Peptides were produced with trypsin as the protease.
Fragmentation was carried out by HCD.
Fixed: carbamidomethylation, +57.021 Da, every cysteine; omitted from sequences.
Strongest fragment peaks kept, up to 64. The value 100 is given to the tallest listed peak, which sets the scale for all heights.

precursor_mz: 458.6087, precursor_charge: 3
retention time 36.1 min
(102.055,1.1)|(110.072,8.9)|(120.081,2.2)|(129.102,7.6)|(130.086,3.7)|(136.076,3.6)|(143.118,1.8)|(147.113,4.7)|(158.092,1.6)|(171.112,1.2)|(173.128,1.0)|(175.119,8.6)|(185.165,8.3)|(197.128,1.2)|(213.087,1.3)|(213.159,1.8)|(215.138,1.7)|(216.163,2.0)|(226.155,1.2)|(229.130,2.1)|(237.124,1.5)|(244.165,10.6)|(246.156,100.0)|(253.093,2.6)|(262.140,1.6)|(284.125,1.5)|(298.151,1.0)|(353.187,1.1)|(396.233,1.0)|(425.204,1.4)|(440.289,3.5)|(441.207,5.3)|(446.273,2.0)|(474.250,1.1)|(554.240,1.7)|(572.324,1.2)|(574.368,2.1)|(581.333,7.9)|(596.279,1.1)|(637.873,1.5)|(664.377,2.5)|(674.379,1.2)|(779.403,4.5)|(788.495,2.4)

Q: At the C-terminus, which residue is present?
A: Arginine, i.e. R.

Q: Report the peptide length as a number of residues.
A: Peptide length = 13 residues.

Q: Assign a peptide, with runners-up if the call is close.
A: VIGSTQTIKGITR
ID confidence: 99%
Other contenders: none

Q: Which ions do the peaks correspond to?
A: 175.119 -> y1, 446.273 -> y4, 574.368 -> y5, 788.495 -> y7, 581.333 -> y11(2+), 637.873 -> y12(2+), 213.159 -> b2, 158.092 -> y1-NH3, 572.324 -> y11-H2O(2+), 185.165 -> a2

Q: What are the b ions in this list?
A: b2.

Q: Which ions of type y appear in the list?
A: y1, y4, y5, y7, y11 and y12.

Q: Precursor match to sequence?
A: A theoretical m/z of 458.6085 puts the error at +0.3 ppm.